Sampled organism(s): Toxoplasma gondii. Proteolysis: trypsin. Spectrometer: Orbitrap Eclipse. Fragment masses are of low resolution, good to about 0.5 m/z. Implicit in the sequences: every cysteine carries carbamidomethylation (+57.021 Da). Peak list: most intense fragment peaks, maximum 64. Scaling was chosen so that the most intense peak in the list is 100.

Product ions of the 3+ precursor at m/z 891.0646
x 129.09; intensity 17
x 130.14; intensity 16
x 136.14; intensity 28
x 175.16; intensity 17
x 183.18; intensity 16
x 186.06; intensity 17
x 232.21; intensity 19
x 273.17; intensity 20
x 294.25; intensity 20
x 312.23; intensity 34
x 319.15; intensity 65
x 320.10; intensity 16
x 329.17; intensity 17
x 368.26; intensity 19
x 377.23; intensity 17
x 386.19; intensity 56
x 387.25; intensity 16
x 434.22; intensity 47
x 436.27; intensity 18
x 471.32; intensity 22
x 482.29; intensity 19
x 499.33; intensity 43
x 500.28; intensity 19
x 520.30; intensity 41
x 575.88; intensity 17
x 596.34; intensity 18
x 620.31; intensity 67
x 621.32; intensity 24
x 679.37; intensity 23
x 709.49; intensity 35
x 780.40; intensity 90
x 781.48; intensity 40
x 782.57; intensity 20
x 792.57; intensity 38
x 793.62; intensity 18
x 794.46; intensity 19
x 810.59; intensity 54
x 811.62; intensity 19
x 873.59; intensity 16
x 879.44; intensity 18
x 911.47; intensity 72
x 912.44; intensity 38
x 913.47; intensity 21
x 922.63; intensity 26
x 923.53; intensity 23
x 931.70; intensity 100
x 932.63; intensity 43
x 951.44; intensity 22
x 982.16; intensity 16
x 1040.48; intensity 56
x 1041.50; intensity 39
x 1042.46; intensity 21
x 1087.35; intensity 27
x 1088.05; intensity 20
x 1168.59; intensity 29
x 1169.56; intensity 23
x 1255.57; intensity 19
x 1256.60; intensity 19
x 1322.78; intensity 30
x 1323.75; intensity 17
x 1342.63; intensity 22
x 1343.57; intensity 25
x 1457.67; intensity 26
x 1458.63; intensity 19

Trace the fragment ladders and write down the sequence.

A neutral mass of 2670.172 Da follows from the precursor at m/z 891.0646 with charge 3+.

Start at 19.018 (water plus a proton) and follow the y series from the C-terminus:
y1 175.16: +156.14 = R
y2 232.21: +57.05 = G
y3 319.15: +86.94 = S
y4 434.22: +115.07 = D
y5 620.31: +186.09 = W
y6 780.40: +160.09 = C(+57.02)
y7 911.47: +131.07 = M
y8 1040.48: +129.01 = E
y9 1168.59: +128.11 = K/Q
y10 1255.57: +86.98 = S
y11 1342.63: +87.06 = S
y12 1457.67: +115.04 = D
Delta (MH+ - last y): 1213.51 = an unassigned stretch

b ions: N-terminus first, starting mass one proton (1.007):
b ion 386.19: +385.18 = an unassigned stretch
b ion 499.33: +113.14 = L/I
b ion 596.34: +97.01 = P
b ion 709.49: +113.15 = L/I
b ion 810.59: +101.10 = T

b 810.59 plus y 1457.67 differs from the neutral mass plus two protons by 403.93 = an unassigned stretch

Combined: <gap 385.18>LPLT<gap 403.93>DSS(K/Q)EMCWDSGR. These steps give only the mass of each gap. Leu and Ile weigh the same, so both are written L.

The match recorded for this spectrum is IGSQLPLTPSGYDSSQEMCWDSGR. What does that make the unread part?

- IGSQ: calculated 385.196, observed 385.18
- PSGY: calculated 404.170, observed 403.93
Whole peptide: calculated 2670.169 Da, measured 2670.172.

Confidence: almost certain, 99%
Marked peaks:
y16^2	931.70
y6	780.40
y7	911.47
y5	620.31
y3	319.15
y8	1040.48
b4	386.19
b8	810.59
y4	434.22
b5	499.33
y6 iso1	781.48
y8 iso1	1041.50
b8-18	792.57
y7 iso1	912.44
b7	709.49
y9	1168.59
Y immonium	136.14
y19^2	1087.35
y12	1457.67
y16-18^2	922.63
y5 iso1	621.32
y9 iso1	1169.56
y11	1342.63
a5	471.32
b5-17	482.29
b8 iso1	811.62
y12 iso1	1458.63
b5 iso1	500.28
b4-18	368.26
y10	1255.57
y2	232.21
b8-18 iso1	793.62
b6	596.34
y1	175.16
b4 iso1	387.25
y17^2	982.16